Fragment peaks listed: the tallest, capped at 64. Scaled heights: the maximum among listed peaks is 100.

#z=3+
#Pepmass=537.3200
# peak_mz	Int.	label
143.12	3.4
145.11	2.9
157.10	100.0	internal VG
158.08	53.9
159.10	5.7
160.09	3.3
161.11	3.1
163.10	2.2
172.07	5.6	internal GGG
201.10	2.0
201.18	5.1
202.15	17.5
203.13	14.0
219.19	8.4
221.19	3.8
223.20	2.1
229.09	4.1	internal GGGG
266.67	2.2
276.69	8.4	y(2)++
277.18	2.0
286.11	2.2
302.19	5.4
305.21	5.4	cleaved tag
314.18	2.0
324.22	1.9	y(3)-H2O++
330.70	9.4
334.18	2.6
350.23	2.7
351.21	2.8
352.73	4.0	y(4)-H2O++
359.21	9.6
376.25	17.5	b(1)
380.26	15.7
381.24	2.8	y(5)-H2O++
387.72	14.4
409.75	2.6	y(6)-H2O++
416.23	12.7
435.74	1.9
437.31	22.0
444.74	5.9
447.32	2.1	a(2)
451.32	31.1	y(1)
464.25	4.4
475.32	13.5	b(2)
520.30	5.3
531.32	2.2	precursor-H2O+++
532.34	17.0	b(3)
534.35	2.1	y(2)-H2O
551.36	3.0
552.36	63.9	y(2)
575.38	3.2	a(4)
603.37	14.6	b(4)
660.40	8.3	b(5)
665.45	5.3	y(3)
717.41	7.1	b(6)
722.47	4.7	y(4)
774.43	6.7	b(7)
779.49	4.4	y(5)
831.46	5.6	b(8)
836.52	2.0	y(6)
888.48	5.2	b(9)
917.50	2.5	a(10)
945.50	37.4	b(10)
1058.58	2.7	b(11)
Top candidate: [iTRAQ8plex]-AVGAGGGGGGLTK[iTRAQ8plex] - very strong
Mods: an iTRAQ 8-plex tag on the N-terminus and an iTRAQ 8-plex tag on K13
Precursor mass error: -1.7 ppm
Matched intensity: 61%
Backbone bonds with an ion: 12 of 12
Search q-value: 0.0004
Source protein: Uncharacterized protein (PHATRDRAFT_49086, B7G9F9)
Organism: Phaeodactylum tricornutum
Order taken from the database: none

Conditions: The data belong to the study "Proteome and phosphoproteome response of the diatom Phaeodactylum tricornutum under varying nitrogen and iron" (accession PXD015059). Material from Phaeodactylum tricornutum was analysed. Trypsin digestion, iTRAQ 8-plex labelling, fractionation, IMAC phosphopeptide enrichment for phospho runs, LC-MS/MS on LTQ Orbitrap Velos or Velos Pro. Recorded for this sample: material: cells. Protease used: trypsin. Instrument | LTQ Orbitrap Velos.